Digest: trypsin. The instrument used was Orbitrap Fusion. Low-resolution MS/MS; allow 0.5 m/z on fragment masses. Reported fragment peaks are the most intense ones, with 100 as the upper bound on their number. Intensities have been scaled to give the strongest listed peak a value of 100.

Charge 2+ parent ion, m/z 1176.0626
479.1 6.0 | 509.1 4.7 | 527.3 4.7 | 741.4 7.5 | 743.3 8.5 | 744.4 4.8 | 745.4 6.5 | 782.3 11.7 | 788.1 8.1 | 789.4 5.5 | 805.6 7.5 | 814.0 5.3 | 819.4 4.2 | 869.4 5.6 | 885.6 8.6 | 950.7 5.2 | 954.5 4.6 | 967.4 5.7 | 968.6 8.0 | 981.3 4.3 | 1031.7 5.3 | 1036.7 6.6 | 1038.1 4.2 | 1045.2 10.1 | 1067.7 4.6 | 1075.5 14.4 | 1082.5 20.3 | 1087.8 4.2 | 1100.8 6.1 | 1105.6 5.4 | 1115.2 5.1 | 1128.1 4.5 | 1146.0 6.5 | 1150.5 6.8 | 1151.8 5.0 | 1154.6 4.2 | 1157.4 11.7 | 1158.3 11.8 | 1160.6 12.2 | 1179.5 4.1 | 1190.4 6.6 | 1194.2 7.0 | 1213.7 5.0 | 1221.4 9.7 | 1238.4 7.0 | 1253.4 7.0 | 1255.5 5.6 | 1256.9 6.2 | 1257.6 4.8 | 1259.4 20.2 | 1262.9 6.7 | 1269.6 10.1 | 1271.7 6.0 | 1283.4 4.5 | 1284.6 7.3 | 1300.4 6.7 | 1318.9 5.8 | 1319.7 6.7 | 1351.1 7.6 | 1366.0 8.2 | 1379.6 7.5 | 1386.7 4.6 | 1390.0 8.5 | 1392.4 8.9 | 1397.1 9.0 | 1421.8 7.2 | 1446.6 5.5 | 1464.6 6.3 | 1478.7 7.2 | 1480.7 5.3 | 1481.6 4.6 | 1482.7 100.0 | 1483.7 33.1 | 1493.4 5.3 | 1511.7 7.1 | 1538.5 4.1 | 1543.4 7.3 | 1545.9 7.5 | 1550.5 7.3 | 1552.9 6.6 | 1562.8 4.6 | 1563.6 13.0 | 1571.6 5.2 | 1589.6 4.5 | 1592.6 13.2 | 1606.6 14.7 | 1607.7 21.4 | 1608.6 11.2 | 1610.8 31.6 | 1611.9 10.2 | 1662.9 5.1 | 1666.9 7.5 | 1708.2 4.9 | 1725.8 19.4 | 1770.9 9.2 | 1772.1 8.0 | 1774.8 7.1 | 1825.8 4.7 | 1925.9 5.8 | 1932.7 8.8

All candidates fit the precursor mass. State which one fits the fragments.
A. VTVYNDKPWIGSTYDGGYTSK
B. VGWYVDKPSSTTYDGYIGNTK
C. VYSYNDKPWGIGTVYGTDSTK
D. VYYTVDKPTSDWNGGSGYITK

D. Matched b and y fragment ions: 2 for A, 4 for B, 5 for C and 18 for D.

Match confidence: 0.99
Marked peaks: 782.3 [y8+], 1082.5 [y10+], 1284.6 [y12+], 1482.7 [y14+], 1610.8 [y15+], 1725.8 [y16+], 1925.9 [y18+], 1045.2 [y19++], 527.3 [b4+], 741.4 [b6+], 869.4 [b7+], 1154.6 [b10+], 1269.6 [b11+], 1770.9 [b16+], 1179.5 [y11-H2O+], 1464.6 [y14-H2O+], 1483.7 [y14+ isotope], 1611.9 [y15+ isotope], 1772.1 [b16+ isotope]